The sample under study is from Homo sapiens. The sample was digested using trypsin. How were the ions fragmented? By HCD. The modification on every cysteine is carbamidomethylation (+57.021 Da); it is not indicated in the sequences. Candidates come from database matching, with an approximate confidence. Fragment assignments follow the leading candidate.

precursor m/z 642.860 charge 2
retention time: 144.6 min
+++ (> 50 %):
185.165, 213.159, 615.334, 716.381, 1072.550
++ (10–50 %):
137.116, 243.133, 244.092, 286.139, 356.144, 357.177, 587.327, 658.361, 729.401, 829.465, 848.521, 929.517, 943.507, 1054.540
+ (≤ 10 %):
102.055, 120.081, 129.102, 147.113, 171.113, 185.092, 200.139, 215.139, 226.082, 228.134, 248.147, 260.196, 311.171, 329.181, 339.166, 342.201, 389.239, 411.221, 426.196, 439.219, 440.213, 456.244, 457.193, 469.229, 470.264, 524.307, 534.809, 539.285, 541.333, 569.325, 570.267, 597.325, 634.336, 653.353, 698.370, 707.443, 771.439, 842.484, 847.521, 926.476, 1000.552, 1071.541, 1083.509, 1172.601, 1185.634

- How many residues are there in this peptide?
  11 amino acid residues.

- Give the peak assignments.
  102.055 [Imm-E], 129.102 [y1-H2O], 147.113 [y1], 185.165 [a2], 200.139 [int NL-CO], 213.159 [b2], 215.139 [int LT], 226.082 [int EN-H2O], 228.134 [int NL], 243.133 [int LE], 244.092 [int EN], 260.196 [y2], 311.171 [int NLT-H2O], 329.181 [int NLT], 339.166 [int LEN-H2O], 342.201 [b3], 356.144 [int PEE], 357.177 [int LEN], 389.239 [y3], 439.219 [b4-NH3], 456.244 [b4], 457.193 [int TPEE], 469.229 [int PEEL], 541.333 [a5], 569.325 [b5], 597.325 [y5-H2O], 615.334 [y5], 634.336 [parent-NH3++], 653.353 [b6-NH3], 698.370 [y6-H2O], 716.381 [y6], 829.465 [y7], 926.476 [y8-NH3], 943.507 [y8], 1054.540 [y9-H2O], 1072.550 [y9], 1185.634 [y10]

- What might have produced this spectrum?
    VLENLTPEELK, 90%

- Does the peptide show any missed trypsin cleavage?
  None.

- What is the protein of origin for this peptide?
  Pyrin domain-containing protein 1 (PYDC1, Q8WXC3), residues 11 to 21.

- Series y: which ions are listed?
  y1, y2, y3, y5, y6, y7, y8, y9 and y10.

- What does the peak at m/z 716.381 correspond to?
  The ion at m/z 716.381 is y6, corresponding to the last 6 residues (TPEELK), charge 1+.